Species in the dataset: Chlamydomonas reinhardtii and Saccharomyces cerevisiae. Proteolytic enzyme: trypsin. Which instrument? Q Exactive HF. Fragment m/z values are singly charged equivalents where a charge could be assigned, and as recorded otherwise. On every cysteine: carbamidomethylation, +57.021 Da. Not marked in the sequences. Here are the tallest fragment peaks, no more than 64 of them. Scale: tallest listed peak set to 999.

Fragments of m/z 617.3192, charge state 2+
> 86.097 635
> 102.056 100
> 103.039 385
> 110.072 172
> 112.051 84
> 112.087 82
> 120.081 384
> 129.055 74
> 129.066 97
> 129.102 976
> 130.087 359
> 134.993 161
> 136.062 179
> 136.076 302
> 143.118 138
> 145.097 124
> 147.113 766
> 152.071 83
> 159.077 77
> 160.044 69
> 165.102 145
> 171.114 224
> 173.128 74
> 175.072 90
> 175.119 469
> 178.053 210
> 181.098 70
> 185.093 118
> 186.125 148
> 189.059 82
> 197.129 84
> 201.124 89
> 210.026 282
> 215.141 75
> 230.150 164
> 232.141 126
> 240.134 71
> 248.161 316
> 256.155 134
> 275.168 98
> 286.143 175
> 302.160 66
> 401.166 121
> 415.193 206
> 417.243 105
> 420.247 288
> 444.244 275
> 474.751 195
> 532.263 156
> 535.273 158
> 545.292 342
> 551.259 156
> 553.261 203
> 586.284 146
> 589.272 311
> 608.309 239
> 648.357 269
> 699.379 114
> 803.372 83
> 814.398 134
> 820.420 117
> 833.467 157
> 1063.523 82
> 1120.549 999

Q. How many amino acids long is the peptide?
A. 12 residues in total.

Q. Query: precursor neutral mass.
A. The expression (m/z − 1.00728) × 2 evaluates to 1232.624 Da.

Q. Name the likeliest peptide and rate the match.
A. LGDDGKIDTATK - secure

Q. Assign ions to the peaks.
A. 86.097 -> imm. L/I; 129.102 -> y1-H2O; 130.087 -> y1-NH3; 143.118 -> a2; 147.113 -> y1; 171.114 -> b2; 186.125 -> int. GK; 230.150 -> y2-H2O; 248.161 -> y2; 286.143 -> b3; 401.166 -> b4; 417.243 -> y8 2+; 420.247 -> y4; 474.751 -> y9 2+; 532.263 -> y10 2+; 535.273 -> y5; 586.284 -> b6; 608.309 -> p-H2O 2+; 648.357 -> y6; 699.379 -> b7; 814.398 -> b8; 833.467 -> y8; 1063.523 -> y10; 1120.549 -> y11

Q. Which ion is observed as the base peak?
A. m/z 1120.549, ion y11, the last 11 residues (GDDGKIDTATK), charge 1+.

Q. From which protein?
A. Heat shock protein 78, mitochondrial (HSP78, P33416, Saccharomyces cerevisiae), residues 667 to 678.